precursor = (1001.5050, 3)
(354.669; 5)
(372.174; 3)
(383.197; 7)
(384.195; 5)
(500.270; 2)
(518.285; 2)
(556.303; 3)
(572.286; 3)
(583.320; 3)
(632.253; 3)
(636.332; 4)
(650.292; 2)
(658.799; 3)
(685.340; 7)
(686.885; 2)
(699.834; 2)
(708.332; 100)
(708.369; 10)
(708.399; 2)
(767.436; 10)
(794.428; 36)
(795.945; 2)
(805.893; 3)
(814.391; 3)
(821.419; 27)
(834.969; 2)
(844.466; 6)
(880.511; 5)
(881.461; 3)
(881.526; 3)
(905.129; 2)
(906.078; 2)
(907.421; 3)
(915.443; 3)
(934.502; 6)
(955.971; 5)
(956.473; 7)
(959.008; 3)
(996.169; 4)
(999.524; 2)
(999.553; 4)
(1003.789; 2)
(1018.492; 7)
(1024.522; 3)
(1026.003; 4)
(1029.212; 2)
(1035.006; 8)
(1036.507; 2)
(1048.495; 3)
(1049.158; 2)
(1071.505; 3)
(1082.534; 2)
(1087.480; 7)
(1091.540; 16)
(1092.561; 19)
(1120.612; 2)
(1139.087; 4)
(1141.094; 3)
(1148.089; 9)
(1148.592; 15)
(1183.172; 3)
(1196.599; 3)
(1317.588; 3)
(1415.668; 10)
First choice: LEEIAEEGSETQVPGLDISALLPSDFSR
Confidence: fairly high, 90%
Lower-ranked matches: -
Mods: none | Molecular formula: C130H208N32O49 | Backbone bonds with an ion: 10 of 27 | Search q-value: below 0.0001 | From protein: Carbonic anhydrase 9 (CA9, Q16790) | Protein's organism: Homo sapiens | Measured neutral mass: 3001.493 Da | Residues whose order the peaks leave open: L1-E3, I4-A5, G8-E10, T11-V13, P14-I18, S19-A20, P23-R28
Identified fragments: 708.332: y6, 794.428: y15++, 821.419: y7, 1092.561: y10, 708.369: y13-H2O++, 1415.668: b13, 685.340: b6, 1087.480: b10, 934.502: y8, 354.669: y6++, 372.174: b3, 556.303: b5, 814.391: b7

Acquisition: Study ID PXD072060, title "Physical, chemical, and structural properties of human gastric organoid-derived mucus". Species in the dataset: Homo sapiens and Sus scrofa domesticus. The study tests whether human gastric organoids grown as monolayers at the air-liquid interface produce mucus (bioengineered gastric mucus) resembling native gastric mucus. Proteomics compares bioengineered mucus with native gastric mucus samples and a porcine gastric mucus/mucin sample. Proteins were digested with trypsin. The mass spectrometer was Bruker Daltonics timsTOF series.